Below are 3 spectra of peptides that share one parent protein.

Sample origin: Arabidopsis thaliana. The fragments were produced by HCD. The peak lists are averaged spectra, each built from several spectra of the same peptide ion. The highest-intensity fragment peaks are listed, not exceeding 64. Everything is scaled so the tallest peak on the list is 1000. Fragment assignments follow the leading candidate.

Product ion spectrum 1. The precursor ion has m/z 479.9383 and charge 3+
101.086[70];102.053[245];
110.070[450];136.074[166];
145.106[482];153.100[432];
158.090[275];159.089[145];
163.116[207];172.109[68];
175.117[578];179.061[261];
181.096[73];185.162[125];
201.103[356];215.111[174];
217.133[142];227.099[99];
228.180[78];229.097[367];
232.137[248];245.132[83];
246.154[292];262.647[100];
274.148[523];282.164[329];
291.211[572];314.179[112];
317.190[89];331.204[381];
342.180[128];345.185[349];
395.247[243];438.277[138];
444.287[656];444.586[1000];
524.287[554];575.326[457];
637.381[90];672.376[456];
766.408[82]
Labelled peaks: y1 +R 175.12; y2 +G 232.14; y3 +V 331.20; y4 +I 444.29; y5 +M 575.33; y6 +P 672.38; b1 +[+144.1021]-H 282.16; b2 +L 395.25; b3 +E 524.29; b3++ 262.65; b5 +LE 766.41; y1-NH3 158.09; y2-NH3 215.11; y3-NH3 314.18; int PM-CO 201.10; int MI-CO 217.13; int EP 227.10; int PM 229.10; int MI 245.13; int PMI 342.18; immonium E 102.05; immonium H 110.07; intact tag 145.11
Plausible peptides: {"[+144.1021]-HLELEPMIVGR": 0.99}

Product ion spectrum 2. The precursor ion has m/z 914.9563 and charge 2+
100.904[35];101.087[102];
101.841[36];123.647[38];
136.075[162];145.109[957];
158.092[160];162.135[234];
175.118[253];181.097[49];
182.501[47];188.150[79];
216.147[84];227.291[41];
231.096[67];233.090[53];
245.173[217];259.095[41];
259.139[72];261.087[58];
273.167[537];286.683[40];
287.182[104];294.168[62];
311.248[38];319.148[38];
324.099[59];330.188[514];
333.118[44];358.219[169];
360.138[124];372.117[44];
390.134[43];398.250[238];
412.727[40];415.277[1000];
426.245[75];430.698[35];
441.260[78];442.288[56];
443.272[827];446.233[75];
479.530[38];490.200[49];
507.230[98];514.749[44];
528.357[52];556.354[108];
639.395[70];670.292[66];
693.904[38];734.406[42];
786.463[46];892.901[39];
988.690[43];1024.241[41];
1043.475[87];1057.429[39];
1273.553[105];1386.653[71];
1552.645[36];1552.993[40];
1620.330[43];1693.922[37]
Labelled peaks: y1 +R 175.12; y4 +C[+57.0215]AT 507.23; y5 +Y 670.29; y8 +EML 1043.48; y10 +TE 1273.55; y11 +I 1386.65; b1 +[+144.1021]-Q 273.17; b2 +G 330.19; b3 +I 443.27; b4 +I 556.35; y1-NH3 158.09; y2-NH3 259.14; y4-NH3 490.20; b3-NH3 426.25; b5-H2O 639.40; a1 245.17; a3 415.28; a4 528.36; int TE 231.10; int EM-CO 233.09; int EE 259.10; int EM 261.09; int YC[+57.0215] 324.10; int C[+57.0215]AT 333.12; int TEE 360.14; int EEM-H2O 372.12; int EEM 390.13; immonium Y 136.08; intact tag 145.11
Plausible peptides: {"[+144.1021]-QGIITEEMLYC[+57.0215]ATR": 0.99}

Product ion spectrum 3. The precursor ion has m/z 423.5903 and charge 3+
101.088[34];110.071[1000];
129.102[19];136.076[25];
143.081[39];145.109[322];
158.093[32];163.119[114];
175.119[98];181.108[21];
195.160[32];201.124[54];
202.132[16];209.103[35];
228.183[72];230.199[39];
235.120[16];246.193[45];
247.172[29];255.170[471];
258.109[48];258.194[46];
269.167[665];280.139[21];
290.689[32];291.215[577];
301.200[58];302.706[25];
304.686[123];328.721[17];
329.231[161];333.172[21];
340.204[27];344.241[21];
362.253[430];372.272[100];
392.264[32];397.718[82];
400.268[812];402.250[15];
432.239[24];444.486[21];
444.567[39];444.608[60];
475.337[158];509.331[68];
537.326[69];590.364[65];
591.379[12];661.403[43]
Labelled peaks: y1 +K[+144.1021] 291.22; y2 +A 362.25; y3 +L 475.34; y4 +D 590.36; y5 +A 661.40; b1 +[+144.1021]-I 258.19; b2 +A 329.23; b3 +A 400.27; b4 +H 537.33; b4++ 269.17; b5++ +A 304.69; b6++ +A 340.20; b7++ +D 397.72; y2-H2O 344.24; a1 230.20; a3 372.27; a4 509.33; int AA 143.08; int AH-CO 181.11; int AH 209.10; int AAD 258.11; int AAH 280.14; immonium H 110.07; intact tag 145.11
Plausible peptides: {"[+144.1021]-IAAHAADLAK[+144.1021]": 0.99}

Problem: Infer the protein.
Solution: Phosphomethylpyrimidine synthase, chloroplastic (THIC, O82392).

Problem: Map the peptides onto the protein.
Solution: QGIITEEMLYCATR (171-184), HLELEPMIVGR (209-219), IAAHAADLAK (508-517).

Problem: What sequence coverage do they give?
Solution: Covered: 35 of 644 residues = 5%.